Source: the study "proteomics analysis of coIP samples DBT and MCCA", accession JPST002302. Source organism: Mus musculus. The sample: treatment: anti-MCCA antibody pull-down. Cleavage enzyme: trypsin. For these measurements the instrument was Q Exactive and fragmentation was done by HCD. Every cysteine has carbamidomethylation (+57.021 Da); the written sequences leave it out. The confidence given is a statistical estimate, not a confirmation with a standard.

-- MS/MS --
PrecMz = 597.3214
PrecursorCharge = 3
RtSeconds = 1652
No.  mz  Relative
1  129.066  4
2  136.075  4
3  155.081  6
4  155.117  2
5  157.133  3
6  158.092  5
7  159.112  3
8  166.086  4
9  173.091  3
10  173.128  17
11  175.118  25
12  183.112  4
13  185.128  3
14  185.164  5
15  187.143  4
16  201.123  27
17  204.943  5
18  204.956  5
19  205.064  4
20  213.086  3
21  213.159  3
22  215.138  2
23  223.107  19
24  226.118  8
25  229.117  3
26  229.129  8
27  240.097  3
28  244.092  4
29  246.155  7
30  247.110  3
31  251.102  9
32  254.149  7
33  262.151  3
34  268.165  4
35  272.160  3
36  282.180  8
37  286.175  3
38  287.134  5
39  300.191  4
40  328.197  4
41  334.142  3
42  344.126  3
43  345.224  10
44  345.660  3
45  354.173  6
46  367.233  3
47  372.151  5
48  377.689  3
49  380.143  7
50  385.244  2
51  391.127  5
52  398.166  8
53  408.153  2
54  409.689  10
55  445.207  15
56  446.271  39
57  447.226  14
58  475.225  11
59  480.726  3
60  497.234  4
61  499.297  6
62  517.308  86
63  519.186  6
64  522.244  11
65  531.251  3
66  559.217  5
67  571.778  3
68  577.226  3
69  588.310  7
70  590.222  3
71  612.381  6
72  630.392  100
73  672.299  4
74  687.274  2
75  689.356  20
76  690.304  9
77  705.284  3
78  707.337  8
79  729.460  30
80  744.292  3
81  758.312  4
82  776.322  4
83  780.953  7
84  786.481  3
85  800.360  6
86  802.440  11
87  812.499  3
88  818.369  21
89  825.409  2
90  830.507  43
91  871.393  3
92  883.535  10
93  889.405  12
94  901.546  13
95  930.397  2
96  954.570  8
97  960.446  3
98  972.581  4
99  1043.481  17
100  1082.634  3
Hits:
1. ISVM[Oxidation]GGEQAATVLATVAR - high, 99%
Molecular formula: C75H132N22O26S | Error: +1.1 ppm | Explained intensity: 70% | Cleavages seen: 14 of 17 | Organism: Mus musculus | Observed mass: 1788.942 Da
Annotation:
ion	m/z
int AT-H2O	155.081
int LA-CO	157.133
y1-NH3	158.092
int AT	173.091
a2	173.128
y1	175.118
b2-H2O	183.112
int LA	185.128
int VL-CO	185.164
b2	201.123
int M[Oxidation]G	205.064
int VL	213.159
y2-NH3	229.129
int GGE	244.092
y2	246.155
int VM[Oxidation]	247.110
int ATV-H2O	254.149
int LAT-H2O	268.165
int ATV	272.160
b3-H2O	282.180
int LAT	286.175
b3	300.191
y3-NH3	328.197
int SVM[Oxidation]	334.142
y3	345.224
int GGEQ	372.151
int ATVL	385.244
int M[Oxidation]GGE	391.127
y4	446.271
b4	447.226
y5-H2O	499.297
y5	517.308
y6-H2O	612.381
y6	630.392
b7-H2O	672.299
b7	690.304
y7	729.460
b8-H2O	800.360
y8-H2O	812.499
b8	818.369
b9-CH4SO	825.409
y8	830.507
b9-H2O	871.393
y9-H2O	883.535
b9	889.405
y9	901.546
y10-H2O	954.570
b10	960.446
y10	972.581
b11-H2O	1043.481
y11-H2O	1082.634